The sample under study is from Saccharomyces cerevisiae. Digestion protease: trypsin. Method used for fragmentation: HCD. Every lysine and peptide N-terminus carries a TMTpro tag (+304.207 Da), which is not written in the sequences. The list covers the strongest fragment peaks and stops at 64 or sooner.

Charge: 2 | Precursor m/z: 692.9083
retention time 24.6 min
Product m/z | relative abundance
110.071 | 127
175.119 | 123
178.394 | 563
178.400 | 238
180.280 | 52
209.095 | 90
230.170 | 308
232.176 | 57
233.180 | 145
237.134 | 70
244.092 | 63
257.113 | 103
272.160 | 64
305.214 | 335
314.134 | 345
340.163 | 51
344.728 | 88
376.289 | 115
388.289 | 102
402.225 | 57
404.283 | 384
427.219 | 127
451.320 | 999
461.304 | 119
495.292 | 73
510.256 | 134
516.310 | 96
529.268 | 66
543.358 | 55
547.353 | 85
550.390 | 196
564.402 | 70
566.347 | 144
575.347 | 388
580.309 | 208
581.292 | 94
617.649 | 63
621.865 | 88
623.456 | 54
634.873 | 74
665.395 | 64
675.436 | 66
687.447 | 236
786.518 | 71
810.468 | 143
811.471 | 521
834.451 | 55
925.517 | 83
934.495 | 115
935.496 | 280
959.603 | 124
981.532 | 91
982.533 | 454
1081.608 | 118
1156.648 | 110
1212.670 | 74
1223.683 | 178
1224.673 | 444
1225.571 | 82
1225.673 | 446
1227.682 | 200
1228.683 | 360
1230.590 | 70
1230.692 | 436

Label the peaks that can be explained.
whole tag: 305.214
a1: 376.289
b1: 404.283
y1: 451.320
b2: 461.304
a3: 547.353
y2: 566.347
b3: 575.347
y4: 810.468
b6: 934.495
y6: 981.532

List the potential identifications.
* VGNPFDK (90%)

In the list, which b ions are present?
b1, b2, b3 and b6.

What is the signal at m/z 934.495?
The peak at m/z 934.495 is b6: the first 6 residues (VGNPFD), charge 1+.

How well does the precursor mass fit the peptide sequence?
Calculated m/z: 692.9076; error: +0.9 ppm.

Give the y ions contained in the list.
y1, y2, y4 and y6.